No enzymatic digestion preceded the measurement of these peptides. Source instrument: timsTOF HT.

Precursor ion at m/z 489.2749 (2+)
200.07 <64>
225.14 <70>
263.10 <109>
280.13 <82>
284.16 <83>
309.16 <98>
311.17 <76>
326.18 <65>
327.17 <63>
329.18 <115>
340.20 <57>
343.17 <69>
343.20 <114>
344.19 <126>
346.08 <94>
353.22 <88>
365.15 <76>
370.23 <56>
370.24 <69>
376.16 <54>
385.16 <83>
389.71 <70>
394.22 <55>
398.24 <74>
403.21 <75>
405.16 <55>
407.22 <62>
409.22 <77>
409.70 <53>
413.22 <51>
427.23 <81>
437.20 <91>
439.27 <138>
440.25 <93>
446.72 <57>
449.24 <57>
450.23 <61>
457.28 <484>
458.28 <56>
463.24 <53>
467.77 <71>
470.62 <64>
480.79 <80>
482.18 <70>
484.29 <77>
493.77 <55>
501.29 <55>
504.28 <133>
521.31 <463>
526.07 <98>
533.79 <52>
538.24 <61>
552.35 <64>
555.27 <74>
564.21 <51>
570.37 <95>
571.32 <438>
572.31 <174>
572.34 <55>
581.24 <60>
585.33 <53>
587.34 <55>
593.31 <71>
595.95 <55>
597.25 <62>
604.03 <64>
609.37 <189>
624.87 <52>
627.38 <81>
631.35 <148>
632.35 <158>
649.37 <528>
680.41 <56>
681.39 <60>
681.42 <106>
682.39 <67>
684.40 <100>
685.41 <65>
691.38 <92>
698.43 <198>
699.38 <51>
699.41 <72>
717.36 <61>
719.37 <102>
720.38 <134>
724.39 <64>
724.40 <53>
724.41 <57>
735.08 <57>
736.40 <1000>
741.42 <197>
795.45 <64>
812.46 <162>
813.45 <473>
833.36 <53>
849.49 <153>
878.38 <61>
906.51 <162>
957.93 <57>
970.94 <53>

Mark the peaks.
263.10: y2-NH3; 280.13: y2; 311.17: b4-H2O; 326.18: int. SQK-H2O; 329.18: b4; 344.19: int. SQK; 370.24: int. QKL; 457.28: int. LSQK; 484.29: int. QKLN; 504.28: y4-NH3; 521.31: y4; 585.33: b6; 632.35: y5-NH3; 649.37: y5; 680.41: b7-H2O; 681.39: b7-NH3; 698.43: b7; 719.37: y6-NH3; 736.40: y6; 812.46: b8; 849.49: y7; 906.51: y8

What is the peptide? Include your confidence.
1. AGLSQKLNF (confidence 99%)

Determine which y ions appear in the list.
y2, y4, y5, y6, y7 and y8.

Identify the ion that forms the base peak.
For m/z 736.40, the assignment is y6: the last 6 residues (SQKLNF), charge 1+.

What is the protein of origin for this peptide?
Mediator of RNA polymerase II transcription subunit 10 (Med10, Q9CXU0), residues 35 to 43.